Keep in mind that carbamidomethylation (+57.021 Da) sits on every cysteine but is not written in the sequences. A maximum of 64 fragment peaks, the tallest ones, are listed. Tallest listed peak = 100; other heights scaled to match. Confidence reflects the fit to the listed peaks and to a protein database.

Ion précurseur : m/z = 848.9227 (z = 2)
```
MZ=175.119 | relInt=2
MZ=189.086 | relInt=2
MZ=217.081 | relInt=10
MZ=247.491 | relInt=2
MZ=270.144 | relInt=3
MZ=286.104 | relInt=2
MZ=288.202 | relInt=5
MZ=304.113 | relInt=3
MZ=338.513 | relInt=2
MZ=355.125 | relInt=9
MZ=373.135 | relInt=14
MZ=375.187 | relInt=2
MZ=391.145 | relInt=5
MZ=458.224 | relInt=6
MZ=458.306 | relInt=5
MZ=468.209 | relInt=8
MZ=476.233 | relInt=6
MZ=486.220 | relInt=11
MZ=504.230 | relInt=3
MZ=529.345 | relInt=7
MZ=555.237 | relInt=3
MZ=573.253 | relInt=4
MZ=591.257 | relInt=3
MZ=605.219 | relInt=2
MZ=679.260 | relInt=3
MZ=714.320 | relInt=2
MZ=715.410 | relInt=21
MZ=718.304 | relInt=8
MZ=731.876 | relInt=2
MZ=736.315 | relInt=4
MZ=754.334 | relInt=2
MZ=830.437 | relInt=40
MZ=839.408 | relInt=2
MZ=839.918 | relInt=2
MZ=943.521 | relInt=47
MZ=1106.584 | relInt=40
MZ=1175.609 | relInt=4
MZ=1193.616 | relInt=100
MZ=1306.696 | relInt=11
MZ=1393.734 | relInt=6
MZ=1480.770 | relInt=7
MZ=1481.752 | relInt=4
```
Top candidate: SESSISYLDGEAGILR (confident)
PTMs: none; Chemical formula: C72H117N19O28; Calculated mass: 1695.8315 Da; Matched intensity: 87%; Backbone bonds with an ion: 12 of 15; Protein's organism: Ferrimicrobium acidiphilum; Neutral mass: 1695.831 Da; Specificity: one end was not made by the enzyme
Explained peaks: 175.119 y1 | 189.086 a2 | 217.081 b2 | 286.104 b3-H2O | 288.202 y2 | 304.113 b3 | 373.135 b4-H2O | 375.187 internal SSIS | 391.145 b4 | 458.306 y4 | 476.233 a5 | 486.220 b5-H2O | 504.230 b5 | 529.345 y5 | 573.253 b6-H2O | 591.257 b6 | 715.410 y7 | 731.876 y14-H2O^2 | 736.315 b7-H2O | 830.437 y8 | 839.918 prec-H2O^2 | 943.521 y9 | 1106.584 y10 | 1175.609 y11-H2O | 1193.616 y11 | 1306.696 y12 | 1393.734 y13 | 1480.770 y14

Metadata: Material from Ferrimicrobium acidiphilum DSM 19497 was analysed. The sample: strain: DSM 19497; material: cells. Peptides were generated by digestion with trypsin. The instrument was Orbitrap Fusion, and the fragmentation method was HCD.